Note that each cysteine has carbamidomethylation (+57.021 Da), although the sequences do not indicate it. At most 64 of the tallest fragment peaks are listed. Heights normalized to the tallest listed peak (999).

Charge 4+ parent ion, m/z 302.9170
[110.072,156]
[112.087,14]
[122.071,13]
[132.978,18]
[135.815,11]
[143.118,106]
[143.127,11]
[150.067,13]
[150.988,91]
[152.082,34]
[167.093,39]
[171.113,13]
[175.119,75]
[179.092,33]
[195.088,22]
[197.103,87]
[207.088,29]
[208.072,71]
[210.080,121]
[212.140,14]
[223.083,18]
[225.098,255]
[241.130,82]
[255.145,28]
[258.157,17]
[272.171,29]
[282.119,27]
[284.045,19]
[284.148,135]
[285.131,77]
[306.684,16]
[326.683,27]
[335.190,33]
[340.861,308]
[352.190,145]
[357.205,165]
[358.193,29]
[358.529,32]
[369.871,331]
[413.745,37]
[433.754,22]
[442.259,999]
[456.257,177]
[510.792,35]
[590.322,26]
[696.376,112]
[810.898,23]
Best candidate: TSHGITRPSPR
P(correct): 99%
Could also be: none close
Modified residues: none
Molecular formula: C50H85N19O16
Calculated mass: 1207.6422 Da
Explained intensity: 74%
Bonds covered: 9 of 10
Source protein: Coiled-coil domain-containing protein 6 (CCDC6, Q16204)
Organism: Homo sapiens
Measured neutral mass: 1207.639 Da
Residues the ladder does not order: P8-S9
Labelled peaks: 175.119 = y1; 272.171 = y2; 456.257 = y4; 306.684 = y5++; 357.205 = y6++; 413.745 = y7++; 442.259 = y8++; 510.792 = y9++; 340.861 = y9+++; 369.871 = y10+++; 255.145 = y2-NH3; 696.376 = y6-NH3; 143.118 = int(GI-CO); 167.093 = int(HG-CO); 171.113 = int(GI); 195.088 = int(HG); 197.103 = int(SH-CO); 207.088 = int(SH-H2O); 225.098 = int(SH); 258.157 = int(TR); 282.119 = int(SHG); 110.072 = imm(H); 112.087 = imm(R-NH3)

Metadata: Sample from Homo sapiens. The technique used to fragment the peptides was HCD.